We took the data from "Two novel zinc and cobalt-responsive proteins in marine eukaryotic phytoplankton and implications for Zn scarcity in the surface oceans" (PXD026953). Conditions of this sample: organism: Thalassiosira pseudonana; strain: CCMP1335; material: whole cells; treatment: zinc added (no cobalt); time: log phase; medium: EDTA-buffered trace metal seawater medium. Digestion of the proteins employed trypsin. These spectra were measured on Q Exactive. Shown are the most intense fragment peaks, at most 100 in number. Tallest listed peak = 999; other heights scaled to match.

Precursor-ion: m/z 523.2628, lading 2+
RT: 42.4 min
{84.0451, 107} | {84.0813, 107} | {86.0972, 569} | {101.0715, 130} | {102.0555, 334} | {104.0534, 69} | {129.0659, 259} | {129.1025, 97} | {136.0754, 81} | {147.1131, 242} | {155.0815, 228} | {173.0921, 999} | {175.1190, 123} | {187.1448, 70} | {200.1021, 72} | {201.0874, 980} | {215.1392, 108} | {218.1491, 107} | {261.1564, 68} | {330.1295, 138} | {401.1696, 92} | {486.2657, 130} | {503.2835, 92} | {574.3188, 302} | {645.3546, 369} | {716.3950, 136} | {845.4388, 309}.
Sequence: AEEAAAGDLAK
Estimated confidence: 0.99
Not ruled out: none in contention
Monoisotopic mass: 1044.5088 Da
Precursor error: +2.2 ppm
Explained intensity: 86%
Bonds covered: 7 of 10
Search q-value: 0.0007
Protein match: RL13A, ribosomal protein 13A 60S large ribosomal subunit (RL13A, B8C0R3)
Precursor neutral mass: 1044.511 Da
Stretches of unproven order: A1-E2, G7-L9
Ions assigned: 84.0451 (Imm-E-H2O) | 84.0813 (Imm-K-NH3) | 86.0972 (Imm-L/I) | 101.0715 (int AG-CO) | 102.0555 (Imm-E) | 129.0659 (int AG) | 129.1025 (y1-H2O) | 147.1131 (y1) | 173.0921 (a2) | 200.1021 (int AAG) | 201.0874 (b2) | 218.1491 (y2) | 330.1295 (b3) | 401.1696 (b4) | 503.2835 (y5) | 574.3188 (y6) | 645.3546 (y7) | 716.3950 (y8) | 845.4388 (y9)